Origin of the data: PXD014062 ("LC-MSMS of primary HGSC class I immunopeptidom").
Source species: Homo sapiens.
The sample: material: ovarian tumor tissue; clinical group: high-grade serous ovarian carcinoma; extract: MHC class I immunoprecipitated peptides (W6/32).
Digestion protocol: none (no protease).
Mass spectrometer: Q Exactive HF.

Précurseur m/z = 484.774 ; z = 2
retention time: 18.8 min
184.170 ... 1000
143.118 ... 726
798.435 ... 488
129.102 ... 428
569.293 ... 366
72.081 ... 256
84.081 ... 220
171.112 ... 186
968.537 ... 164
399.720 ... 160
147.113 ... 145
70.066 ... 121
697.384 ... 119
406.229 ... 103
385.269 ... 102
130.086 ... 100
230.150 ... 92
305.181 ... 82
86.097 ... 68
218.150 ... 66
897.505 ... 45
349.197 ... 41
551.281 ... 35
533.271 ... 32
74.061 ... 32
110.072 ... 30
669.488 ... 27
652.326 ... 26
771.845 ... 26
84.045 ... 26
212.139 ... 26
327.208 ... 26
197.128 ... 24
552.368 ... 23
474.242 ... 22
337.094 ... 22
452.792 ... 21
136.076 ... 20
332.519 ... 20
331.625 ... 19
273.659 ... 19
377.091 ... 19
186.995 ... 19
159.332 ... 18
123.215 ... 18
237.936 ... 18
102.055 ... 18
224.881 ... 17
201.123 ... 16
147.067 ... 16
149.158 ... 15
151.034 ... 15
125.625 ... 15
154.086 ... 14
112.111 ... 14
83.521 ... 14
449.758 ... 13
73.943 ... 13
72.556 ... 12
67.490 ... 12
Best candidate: AVTKYTSAK
Conf.: 99%
Formula: C43H73N11O14; Calculated mass: 967.5338 Da; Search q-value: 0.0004
Fragment assignments: 72.081 V immonium; 74.061 T immonium; 84.081 K-NH3 immonium; 129.102 y1-H2O; 130.086 y1-NH3; 136.076 Y immonium; 143.118 a2; 147.113 y1; 171.112 b2; 201.123 y2-NH3; 212.139 int. TK-H2O; 218.150 y2; 230.150 int. TK; 305.181 y3; 349.197 y6²⁺; 399.720 y7²⁺; 406.229 y4; 551.281 y5-H2O; 569.293 y5; 697.384 y6; 798.435 y7; 897.505 y8; 968.537 precursor